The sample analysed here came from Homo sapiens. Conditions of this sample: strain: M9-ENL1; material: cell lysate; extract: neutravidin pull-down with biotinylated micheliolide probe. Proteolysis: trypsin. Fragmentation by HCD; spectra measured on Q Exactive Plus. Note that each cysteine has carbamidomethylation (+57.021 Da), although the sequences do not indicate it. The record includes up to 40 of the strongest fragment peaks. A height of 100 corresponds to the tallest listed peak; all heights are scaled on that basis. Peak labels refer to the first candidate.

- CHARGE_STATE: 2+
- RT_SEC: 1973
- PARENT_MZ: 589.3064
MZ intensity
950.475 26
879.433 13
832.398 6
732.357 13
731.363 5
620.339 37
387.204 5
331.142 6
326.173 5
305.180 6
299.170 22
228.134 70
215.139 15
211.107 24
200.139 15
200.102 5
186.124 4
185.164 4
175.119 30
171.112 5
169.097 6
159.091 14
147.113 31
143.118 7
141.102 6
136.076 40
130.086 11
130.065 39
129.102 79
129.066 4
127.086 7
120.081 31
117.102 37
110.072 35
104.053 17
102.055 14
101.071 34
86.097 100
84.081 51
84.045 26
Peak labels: 84.045 is Imm-Q-NH3, 84.081 is Imm-K-NH3, 101.071 is Imm-Q, 104.053 is Imm-M, 120.081 is Imm-F, 129.102 is y1-H2O+, 130.086 is y1-NH3+, 147.113 is y1+, 200.139 is a2+, 211.107 is b2-NH3+, 228.134 is b2+, 299.170 is b3+, 305.180 is y3+, 331.142 is QAM internal, 387.204 is PAFA internal, 620.339 is y6+, 731.363 is y7-NH3+, 879.433 is y8+, 950.475 is y9+
Candidate sequences: {"VQAMQPAFASK": 0.99}
Mods: none
Formula: C52H84N14O15S
Matched intensity: 56%
Bond coverage: 5 of 10
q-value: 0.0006
Residues whose order the peaks leave open: V1-Q2, M4-Q5, P6-F8, A9-S10